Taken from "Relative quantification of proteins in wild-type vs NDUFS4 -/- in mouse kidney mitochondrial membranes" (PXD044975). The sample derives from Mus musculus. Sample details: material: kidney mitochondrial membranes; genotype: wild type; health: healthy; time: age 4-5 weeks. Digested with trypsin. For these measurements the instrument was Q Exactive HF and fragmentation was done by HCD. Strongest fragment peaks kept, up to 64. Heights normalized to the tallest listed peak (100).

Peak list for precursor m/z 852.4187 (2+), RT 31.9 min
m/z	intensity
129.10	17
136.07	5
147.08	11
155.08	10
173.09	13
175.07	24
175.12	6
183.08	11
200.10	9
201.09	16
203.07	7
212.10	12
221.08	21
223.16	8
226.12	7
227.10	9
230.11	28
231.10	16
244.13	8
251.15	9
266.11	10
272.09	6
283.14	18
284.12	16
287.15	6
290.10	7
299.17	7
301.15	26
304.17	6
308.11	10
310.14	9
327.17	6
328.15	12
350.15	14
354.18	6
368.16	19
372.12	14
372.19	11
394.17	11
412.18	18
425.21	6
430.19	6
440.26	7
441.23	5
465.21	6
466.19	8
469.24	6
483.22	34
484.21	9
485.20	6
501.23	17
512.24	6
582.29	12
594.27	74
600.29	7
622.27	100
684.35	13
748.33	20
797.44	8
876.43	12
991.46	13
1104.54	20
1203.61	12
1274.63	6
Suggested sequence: EATQAVLDKPETLSSD
Probability correct: 0.99
Modifications: none; Molecular formula: C71H118N18O30; Precursor error: -1.9 ppm; Share of listed intensity explained: 40%; Bonds covered: 9 of 15; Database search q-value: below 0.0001; Order not shown by the fragments: E1-A2, T3-Q4, P10-L13, S15-D16
Annotation:
221.08  y2
308.11  y3
748.33  y7
876.43  y8
991.46  y9
1104.54  y10
1203.61  y11
1274.63  y12
201.09  b2
430.19  b4
501.23  b5
600.29  b6
203.07  y2-H2O
290.10  y3-H2O
183.08  b2-H2O
284.12  b3-H2O
412.18  b4-H2O
483.22  b5-H2O
582.29  b6-H2O
173.09  a2
283.14  int(ATQ-H2O)
299.17  int(QAV)
301.15  int(ATQ)
310.14  int(PET-H2O)
328.15  int(PET)
372.19  int(ATQA)